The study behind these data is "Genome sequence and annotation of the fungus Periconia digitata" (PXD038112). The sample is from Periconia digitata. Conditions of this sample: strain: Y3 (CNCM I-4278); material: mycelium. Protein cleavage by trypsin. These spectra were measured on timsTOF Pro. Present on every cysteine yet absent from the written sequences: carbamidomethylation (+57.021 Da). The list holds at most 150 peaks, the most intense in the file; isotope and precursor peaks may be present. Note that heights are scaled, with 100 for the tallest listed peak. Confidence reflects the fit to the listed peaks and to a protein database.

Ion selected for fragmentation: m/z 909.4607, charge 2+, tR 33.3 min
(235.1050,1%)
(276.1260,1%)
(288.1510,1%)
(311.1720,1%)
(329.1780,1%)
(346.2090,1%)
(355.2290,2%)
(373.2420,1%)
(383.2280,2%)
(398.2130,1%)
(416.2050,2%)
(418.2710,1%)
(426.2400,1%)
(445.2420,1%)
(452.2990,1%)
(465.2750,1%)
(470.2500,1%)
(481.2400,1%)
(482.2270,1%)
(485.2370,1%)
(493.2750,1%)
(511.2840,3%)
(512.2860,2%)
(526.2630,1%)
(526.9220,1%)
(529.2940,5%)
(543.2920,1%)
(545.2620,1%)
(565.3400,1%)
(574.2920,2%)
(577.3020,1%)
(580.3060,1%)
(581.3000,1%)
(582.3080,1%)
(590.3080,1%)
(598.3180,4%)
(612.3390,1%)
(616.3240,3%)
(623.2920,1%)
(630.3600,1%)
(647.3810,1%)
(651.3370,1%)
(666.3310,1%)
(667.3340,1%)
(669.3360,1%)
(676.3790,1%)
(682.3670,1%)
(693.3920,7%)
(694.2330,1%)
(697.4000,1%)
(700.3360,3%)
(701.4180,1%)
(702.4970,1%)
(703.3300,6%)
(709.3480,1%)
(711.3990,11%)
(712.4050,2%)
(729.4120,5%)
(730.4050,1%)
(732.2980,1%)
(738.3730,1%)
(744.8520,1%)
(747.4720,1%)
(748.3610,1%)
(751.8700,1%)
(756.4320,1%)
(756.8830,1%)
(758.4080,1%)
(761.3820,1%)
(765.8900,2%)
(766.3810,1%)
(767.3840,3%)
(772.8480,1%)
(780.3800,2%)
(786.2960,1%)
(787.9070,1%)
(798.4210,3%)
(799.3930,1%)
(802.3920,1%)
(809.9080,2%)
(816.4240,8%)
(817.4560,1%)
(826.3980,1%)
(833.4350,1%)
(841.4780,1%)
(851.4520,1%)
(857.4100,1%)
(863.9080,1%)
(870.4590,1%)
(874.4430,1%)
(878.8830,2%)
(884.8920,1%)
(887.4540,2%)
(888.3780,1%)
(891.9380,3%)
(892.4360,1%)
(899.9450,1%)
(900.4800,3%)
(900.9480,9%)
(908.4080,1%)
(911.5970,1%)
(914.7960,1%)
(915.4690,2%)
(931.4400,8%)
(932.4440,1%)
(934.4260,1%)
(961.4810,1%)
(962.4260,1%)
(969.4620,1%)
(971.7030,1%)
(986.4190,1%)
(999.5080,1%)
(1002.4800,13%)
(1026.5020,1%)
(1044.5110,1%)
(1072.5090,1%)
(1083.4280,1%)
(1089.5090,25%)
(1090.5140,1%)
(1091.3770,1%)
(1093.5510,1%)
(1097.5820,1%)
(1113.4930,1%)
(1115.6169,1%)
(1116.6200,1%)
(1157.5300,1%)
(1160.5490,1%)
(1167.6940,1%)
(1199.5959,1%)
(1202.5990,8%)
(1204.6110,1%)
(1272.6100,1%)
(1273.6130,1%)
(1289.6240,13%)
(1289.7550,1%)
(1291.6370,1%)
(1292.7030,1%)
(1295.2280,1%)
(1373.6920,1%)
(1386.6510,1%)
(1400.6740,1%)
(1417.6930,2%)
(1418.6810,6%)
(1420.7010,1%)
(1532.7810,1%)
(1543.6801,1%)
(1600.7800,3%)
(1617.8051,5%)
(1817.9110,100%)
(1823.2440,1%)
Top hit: TVSIQSISADIEENGVR, 99%
Molecular formula: C75H128N22O30
Calculated mass: 1816.9167 Da
Error: -5.4 ppm
Matched intensity: 72%
Bonds covered: 12 of 16
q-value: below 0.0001
Protein match: Septin-type G domain-containing protein (PDIGIT_LOCUS218, A0A9W4TZ78)
Residues the ladder does not order: T1-V2, N14-R17
What each peak is: y4 = 445.24 | y5 = 574.29 | y6 = 703.33 | y7 = 816.42 | y8 = 931.44 | y9 = 1002.48 | y10 = 1089.51 | y10++ = 545.26 | y11 = 1202.60 | y12 = 1289.62 | y13 = 1417.69 | y13++ = 709.35 | y14++ = 765.89 | y15 = 1617.81 | b3 = 288.15 | b5 = 529.29 | b6 = 616.32 | b7 = 729.41 | b13 = 1373.69 | y7-NH3 = 799.39 | y12-NH3 = 1272.61 | y13-NH3 = 1400.67 | y13-H2O++ = 700.34 | y14-H2O++ = 756.88 | y15-NH3 = 1600.78 | b4-H2O = 383.23 | b5-H2O = 511.28 | b6-H2O = 598.32 | b7-H2O = 711.40 | b8-H2O = 798.42 | b9-NH3 = 870.46 | b11-H2O = 1097.58 | a7 = 701.42 | prec-NH3++ = 900.95 | prec = 1817.91 | internal SIQ-H2O = 311.17 | internal SIQ = 329.18 | b5-H2O 13C = 512.29 | b7-H2O 13C = 712.41 | y8 13C = 932.44 | y10 13C = 1090.51 | y12-NH3 13C = 1273.61